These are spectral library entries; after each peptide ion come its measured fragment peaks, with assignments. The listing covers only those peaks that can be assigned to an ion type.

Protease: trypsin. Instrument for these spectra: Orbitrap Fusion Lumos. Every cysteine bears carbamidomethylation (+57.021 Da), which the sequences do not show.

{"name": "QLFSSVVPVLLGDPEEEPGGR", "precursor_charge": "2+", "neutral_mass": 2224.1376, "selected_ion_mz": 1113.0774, "productMz": [101.070,120.080,169.133,197.128,214.154,224.139,242.149,310.211,369.185,372.191,386.213,389.218,459.221,476.251,515.253,545.268,595.339,644.306,645.326,743.408,852.389,870.392,1042.443,1155.522,1268.611,1464.729,1563.787,1564.805], "int": [12,74,22,62,64,27,73,18,24,61,208,87,41,21,82,35,32,37,33,23,20,999,92,27,25,576,42,46], "ion": ["a1","immonium F","internal VP-CO","internal VP","a2","b2-H2O","b2","internal PVL","y4-NH3","b3-NH3","y4","b3","b4-NH3","b4","y5","b5-H2O","internal PVLLGD","y6","b6-NH3","b7-H2O","y8-H2O","y8","y10","y11","y12","y14","y15","b15-NH3"]}
Probability correct: 99%

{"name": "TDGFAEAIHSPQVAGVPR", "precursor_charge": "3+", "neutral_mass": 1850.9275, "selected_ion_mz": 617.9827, "productMz": [101.071,110.071,120.081,129.066,145.061,173.055,173.092,175.119,177.102,189.087,197.103,201.087,205.097,217.082,219.113,225.098,226.120,251.150,255.145,256.092,272.124,272.171,274.102,276.134,320.124,322.187,325.186,338.182,348.155,393.176,403.159,409.222,421.171,428.262,451.230,474.195,499.299,571.825,580.830,598.367,726.421,780.920,823.478,892.502,910.510,1029.559,1047.568,1160.645,1213.677,1231.688,1342.721,1360.733,1413.759,1431.769,1578.836,1617.846,1635.859,1732.875,1750.888], "int": [33,156,174,104,27,33,30,29,116,228,19,90,53,401,20,155,39,55,88,57,155,114,345,47,46,46,22,35,25,143,27,37,30,175,36,40,300,33,48,173,38,19,999,28,745,304,860,102,58,185,132,181,143,400,88,92,344,32,105], "ion": ["immonium Q","immonium H","immonium F","internal AG","internal DG-CO","internal DG","internal AE-CO","y1","internal GF-CO","a2","internal HS-CO","internal AE","internal GF","b2","internal FA","internal HS","internal PQ","internal IH","y2-NH3","b3-H2O","internal AEA","y2","b3","internal GFA","internal DGF","internal AIH","internal PQV","internal IHS","internal FAE","a4","b4-H2O","internal AIHS","b4","y4","internal EAIH","b5-H2O","y5","y11-H2O++","y11++","y6","y7","y15-H2O++","y8","y9-H2O","y9","y10-H2O","y10","y11","y12-H2O","y12","y13-H2O","y13","y14-H2O","y14","y15","y16-H2O","y16","y17-H2O","y17"]}
Probability correct: 99%

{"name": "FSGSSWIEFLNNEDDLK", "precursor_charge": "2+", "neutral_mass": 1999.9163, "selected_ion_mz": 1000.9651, "productMz": [120.081,129.102,130.086,145.061,147.112,159.091,207.113,214.081,232.094,235.107,243.134,249.124,260.197,274.118,277.117,361.151,375.221,379.162,448.183,490.251,619.293,624.275,634.257,652.279,716.307,733.326,747.338,830.350,847.374,960.469,1107.523,1218.561,1236.567,1349.638], "int": [573,129,78,108,244,507,279,160,84,209,127,92,432,594,135,181,187,102,91,304,259,116,177,90,130,479,114,85,776,442,841,380,999,249], "ion": ["immonium F","y1-H2O","y1-NH3","internal SG","y1","immonium W","a2","internal SGS-H2O","internal SGS","b2","internal IE","internal EF-CO","y2","b3-H2O","internal EF","b4-H2O","y3","b4","b5-H2O","y4","y5","a6","b6-H2O","b6","y6-NH3","y6","b7-H2O","y7-NH3","y7","y8","y9","y10-H2O","y10","y11"]}
Probability correct: 99%

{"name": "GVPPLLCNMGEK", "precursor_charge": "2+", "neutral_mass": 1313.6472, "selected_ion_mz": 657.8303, "productMz": [102.055,129.102,130.086,147.113,157.097,183.149,195.112,197.128,211.143,258.144,276.154,308.197,333.176,421.281,464.214,578.259,581.312,695.353,738.287,851.373,964.455,1061.509,1140.546,1158.561], "int": [14,95,31,56,12,38,13,11,38,15,10,23,28,17,13,21,13,27,92,143,99,553,22,999], "ion": ["immonium E","a2","y1-NH3","y1","b2","internal PL-CO","internal PP","internal VP","internal PL","y2-H2O","y2","internal PPL","y3","internal PPLL","y4","y5","internal PPLLC","internal PPLLCN","y6","y7","y8","y9","y10-H2O","y10"]}
Probability correct: 99%

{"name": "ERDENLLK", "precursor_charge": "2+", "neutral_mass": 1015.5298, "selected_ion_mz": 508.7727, "productMz": [129.102,130.086,147.113,242.186,260.196,269.124,286.150,313.630,373.281,401.176,487.324,616.367,626.250,627.238,644.262,713.381,729.351,731.392,739.336,740.325,757.346,842.435,852.414,870.430,887.494,1016.535], "int": [174,182,313,20,138,20,16,16,12,36,16,12,28,23,664,11,497,25,35,42,755,254,39,346,70,999], "ion": ["y1-H2O","y1-NH3","y1","y2-H2O","y2","b2-NH3","b2","b5-H2O++","y3","b3","y4","y5","b5-H2O","b5-NH3","b5","y6-H2O","a6","y6","b6-H2O","b6-NH3","b6","a7","b7-H2O","b7","y7","precursor"]}
Probability correct: 99%

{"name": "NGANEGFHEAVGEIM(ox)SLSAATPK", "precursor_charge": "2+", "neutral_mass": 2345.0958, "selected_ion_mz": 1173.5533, "productMz": [110.071,129.102,130.086,147.113,172.071,173.092,217.064,226.082,226.154,235.074,243.108,244.091,244.165,267.108,285.135,300.157,301.113,330.147,331.161,338.145,345.212,348.160,357.148,398.239,416.249,437.213,469.276,471.197,486.195,487.288,526.190,543.217,556.311,574.319,673.258,687.408,690.277,713.317,774.433,799.346,810.315,827.345,857.471,928.389,938.372,939.357,956.386,970.553,999.423,1010.392,1027.420,1098.497,1109.464,1126.489,1156.619,1183.518,1220.614,1255.688,1295.524,1312.555,1319.682,1326.719,1397.639,1408.604,1425.629,1426.644,1455.771,1508.676,1519.758,1572.674,1592.820,1641.687], "int": [95,157,61,206,73,34,36,38,212,40,98,55,999,69,46,33,42,45,38,48,317,51,38,121,76,48,41,92,78,115,62,35,38,172,78,50,42,53,82,182,123,374,71,136,36,99,460,47,80,130,468,56,133,470,254,112,116,92,138,511,44,144,108,34,93,112,78,93,48,73,43,73], "ion": ["immonium H","y1-H2O","y1-NH3","y1","b2","internal AT","internal M(ox)S-H2O","b3-NH3","y2-H2O","internal M(ox)S","b3","internal NE","y2","internal HE","internal FH","internal EAV","internal NEG","internal IM(ox)S-H2O","internal SAAT","internal HEA","y3","internal IM(ox)S","b4","y4-H2O","y4","internal HEAV","y5-H2O","internal EGFH","b5","y5","b6-NH3","b6","y6-H2O","y6","b7-NH3","y7","b7","b14++","y8","a8","b8-NH3","b8","y9-CH4SO","a9","b9-H2O","b9-NH3","b9","y10-CH4SO","a10","b10-NH3","b10","a11","b11-NH3","b11","y12-CH4SO","b12","y12","y13-CH4SO","b13-NH3","b13","y13","y14-CH4SO","a14","b14-NH3","b14","b14 isotope","y15-CH4SO","b15-CH4SO","y15","b15","y16-CH4SO","b16-H2O"]}
Probability correct: 99%